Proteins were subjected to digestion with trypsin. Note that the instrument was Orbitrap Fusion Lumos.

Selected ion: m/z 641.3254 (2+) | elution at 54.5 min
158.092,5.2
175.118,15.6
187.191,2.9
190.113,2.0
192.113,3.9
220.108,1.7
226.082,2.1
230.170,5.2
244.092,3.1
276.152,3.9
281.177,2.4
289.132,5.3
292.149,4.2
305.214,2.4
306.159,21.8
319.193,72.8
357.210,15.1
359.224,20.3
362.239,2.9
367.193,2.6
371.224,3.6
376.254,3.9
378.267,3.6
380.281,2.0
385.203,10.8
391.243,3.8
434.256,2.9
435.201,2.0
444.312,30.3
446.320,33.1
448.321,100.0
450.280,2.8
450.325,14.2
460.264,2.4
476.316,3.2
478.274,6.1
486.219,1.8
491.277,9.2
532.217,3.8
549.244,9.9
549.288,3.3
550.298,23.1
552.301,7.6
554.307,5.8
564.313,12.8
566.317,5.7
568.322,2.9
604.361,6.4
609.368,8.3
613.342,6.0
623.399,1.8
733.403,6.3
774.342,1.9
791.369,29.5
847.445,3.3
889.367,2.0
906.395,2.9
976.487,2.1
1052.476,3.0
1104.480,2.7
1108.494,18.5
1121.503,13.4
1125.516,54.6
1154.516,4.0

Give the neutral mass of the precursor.
1280.636 Da, from (m/z − 1.00728) × 2.

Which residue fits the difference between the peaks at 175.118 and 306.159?
A difference of 131.041 is observed; it matches methionine (M), residue mass 131.040.

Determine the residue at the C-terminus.
The residue is arginine (R).

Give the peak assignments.
175.118 y1+, 306.159 y2+, 435.201 y3+, 549.244 y4+, 791.369 y6+, 906.395 y7+, 376.254 b1+, 491.277 b2+, 604.361 b3+, 733.403 b4+, 847.445 b5+, 976.487 b6+, 158.092 y1-NH3+, 289.132 y2-NH3+, 532.217 y4-NH3+, 774.342 y6-NH3+, 889.367 y7-NH3+, 305.214 intact tag

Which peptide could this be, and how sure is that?
(tmtpro)-ADLENEMR [99%]

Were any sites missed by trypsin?
No missed cleavages.

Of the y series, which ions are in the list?
y1, y2, y3, y4, y6 and y7.

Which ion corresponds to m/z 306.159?
The ion y2+ accounts for m/z 306.159: the last 2 residues (MR), charge 1+.